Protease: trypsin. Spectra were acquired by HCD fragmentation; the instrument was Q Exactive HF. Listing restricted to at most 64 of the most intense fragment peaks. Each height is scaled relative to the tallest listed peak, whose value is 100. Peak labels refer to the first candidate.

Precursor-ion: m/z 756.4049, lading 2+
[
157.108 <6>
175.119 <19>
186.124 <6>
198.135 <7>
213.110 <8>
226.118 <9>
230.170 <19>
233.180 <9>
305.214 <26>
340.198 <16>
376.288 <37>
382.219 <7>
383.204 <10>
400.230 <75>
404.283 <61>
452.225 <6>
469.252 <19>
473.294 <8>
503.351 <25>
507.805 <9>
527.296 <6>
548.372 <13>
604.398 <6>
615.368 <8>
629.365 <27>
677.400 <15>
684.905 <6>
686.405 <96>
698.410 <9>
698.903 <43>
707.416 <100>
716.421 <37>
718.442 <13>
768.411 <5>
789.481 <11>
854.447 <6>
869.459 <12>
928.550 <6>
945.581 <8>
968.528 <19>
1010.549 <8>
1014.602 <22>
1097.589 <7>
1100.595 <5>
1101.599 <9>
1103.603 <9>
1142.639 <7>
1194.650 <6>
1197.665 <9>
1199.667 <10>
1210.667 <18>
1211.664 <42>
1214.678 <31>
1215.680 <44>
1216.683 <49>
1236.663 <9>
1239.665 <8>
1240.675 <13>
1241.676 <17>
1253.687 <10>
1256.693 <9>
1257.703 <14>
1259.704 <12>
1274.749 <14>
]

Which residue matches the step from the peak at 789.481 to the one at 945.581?
The separation is 156.100, consistent with arginine (R) at residue mass 156.101.

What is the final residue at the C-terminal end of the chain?
Arginine, symbol R.

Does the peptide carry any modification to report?
Yes. To be listed: a TMTpro tag on the N-terminus and phosphorylation on S7.

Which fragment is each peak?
{"y1 +R": 175.12, "y4 +PGA": 400.23, "b1 +[+304.2071]-V": 404.28, "b2 +V": 503.35, "b3 +T": 604.40, "b4 +N": 718.44, "b5 +A": 789.48, "b6 +R": 945.58, "b6 2+": 473.29, "y1-H2O": 157.11, "y4-H2O": 382.22, "y4-NH3": 383.20, "y5-H3PO4": 469.25, "y10-H3PO4": 1010.55, "b6-NH3": 928.55, "b7-H3PO4": 1014.60, "b7-H3PO4 2+": 507.81, "a1": 376.29, "p-H3PO4 2+": 707.42, "internal PGA": 226.12, "tag ion": 305.21}

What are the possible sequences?
[+304.2071]-VVTNARS[+79.9663]PGAR
Probability: 99%

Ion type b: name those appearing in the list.
b1, b2, b3, b4, b5 and b6.